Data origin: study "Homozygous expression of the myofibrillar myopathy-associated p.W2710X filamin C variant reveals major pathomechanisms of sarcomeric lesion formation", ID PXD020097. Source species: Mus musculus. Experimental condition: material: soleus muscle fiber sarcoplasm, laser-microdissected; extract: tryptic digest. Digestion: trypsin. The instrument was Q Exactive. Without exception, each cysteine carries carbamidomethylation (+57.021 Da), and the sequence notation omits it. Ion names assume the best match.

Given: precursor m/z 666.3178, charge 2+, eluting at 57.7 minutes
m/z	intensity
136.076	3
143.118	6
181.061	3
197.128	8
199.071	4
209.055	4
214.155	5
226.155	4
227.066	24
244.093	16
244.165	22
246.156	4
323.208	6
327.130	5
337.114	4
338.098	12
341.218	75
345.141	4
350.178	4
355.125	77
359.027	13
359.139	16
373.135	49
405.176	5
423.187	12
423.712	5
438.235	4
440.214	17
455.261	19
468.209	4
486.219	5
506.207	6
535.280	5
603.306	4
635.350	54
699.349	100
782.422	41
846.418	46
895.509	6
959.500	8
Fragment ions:
244.165  y_2 +PK
341.218  y_3 +P
455.261  y_4 +N
699.349  y_6 +PM[Oxidation]
350.178  y_6++
846.418  y_7 +F
423.712  y_7++
959.500  y_8 +I
373.135  b_3 +EDQ
486.219  b_4 +I
226.155  y_2-H2O
323.208  y_3-H2O
438.235  y_4-NH3
635.350  y_6-CH4SO
782.422  y_7-CH4SO
895.509  y_8-CH4SO
227.066  b_2-H2O
355.125  b_3-H2O
468.209  b_4-H2O
345.141  a_3
244.093  internal DQ
359.139  internal PM[Oxidation]N
506.207  internal FPM[Oxidation]N
Assignment: EDQIFPM[Oxidation]NPPK (confidence 0.99)
Formula: C59H90N14O19S
Intensity explained: 84%
Neutral mass: 1330.621 Da
Residues the ladder does not order: E1-Q3, P6-M7, P10-K11